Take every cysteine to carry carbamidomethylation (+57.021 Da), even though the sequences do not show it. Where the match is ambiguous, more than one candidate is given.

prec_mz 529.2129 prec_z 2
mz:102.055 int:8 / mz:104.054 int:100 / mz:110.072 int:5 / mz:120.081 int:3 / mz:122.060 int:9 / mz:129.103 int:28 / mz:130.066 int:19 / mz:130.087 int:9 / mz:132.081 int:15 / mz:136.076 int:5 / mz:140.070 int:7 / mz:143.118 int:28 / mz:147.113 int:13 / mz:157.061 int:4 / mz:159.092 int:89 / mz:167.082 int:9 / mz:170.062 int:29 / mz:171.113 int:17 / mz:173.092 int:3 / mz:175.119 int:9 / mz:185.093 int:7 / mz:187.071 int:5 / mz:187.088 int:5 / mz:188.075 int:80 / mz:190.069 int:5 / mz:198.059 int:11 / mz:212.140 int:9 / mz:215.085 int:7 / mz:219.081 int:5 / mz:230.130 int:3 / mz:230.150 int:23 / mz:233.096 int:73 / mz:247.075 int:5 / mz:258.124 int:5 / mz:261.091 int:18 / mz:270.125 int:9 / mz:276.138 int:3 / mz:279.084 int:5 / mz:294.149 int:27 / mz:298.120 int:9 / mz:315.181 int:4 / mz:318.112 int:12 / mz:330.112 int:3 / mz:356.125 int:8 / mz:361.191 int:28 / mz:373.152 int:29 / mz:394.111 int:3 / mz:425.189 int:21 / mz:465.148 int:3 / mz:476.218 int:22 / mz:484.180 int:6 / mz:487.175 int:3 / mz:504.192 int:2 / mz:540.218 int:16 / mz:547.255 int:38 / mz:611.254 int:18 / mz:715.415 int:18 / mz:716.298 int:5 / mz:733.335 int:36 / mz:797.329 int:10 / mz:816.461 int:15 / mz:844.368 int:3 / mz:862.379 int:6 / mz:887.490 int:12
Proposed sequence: MEWADMM(+15.99)K (confidence 0.98)
Modifications: oxidation on M7
Formula: C44H68N10O14S3
Calculated mass: 1056.4079 Da
Precursor error: +3.2 ppm
Bonds covered: 6 of 7
From protein: Chaperonin GroEL (groEL, A0AA87TFM2)
Position in protein: 483-490
Assignments:
m/z 102.055: Imm-E
m/z 104.054: Imm-M
m/z 129.103: y1-H2O
m/z 130.087: y1-NH3
m/z 147.113: y1
m/z 159.092: Imm-W
m/z 230.150: y2-CH4SO
m/z 233.096: a2
m/z 261.091: b2
m/z 276.138: y2-H2O
m/z 294.149: y2
m/z 318.112: internal ADM
m/z 361.191: y3-CH4SO
m/z 373.152: internal WAD
m/z 394.111: internal DMM(+15.99)
m/z 425.189: y3
m/z 465.148: internal ADMM(+15.99)
m/z 476.218: y4-CH4SO
m/z 504.192: internal WADM
m/z 540.218: y4
m/z 547.255: y5-CH4SO
m/z 611.254: y5
m/z 733.335: y6-CH4SO
m/z 797.329: y6
m/z 862.379: y7-CH4SO

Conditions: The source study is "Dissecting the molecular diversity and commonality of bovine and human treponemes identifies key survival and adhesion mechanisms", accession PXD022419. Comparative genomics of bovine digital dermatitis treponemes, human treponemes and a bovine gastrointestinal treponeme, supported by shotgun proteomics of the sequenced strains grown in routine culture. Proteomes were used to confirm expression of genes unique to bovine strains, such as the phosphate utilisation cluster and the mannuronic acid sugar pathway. The sample: material: cell pellet. Digestion enzyme: trypsin. MS instrument: Q Exactive.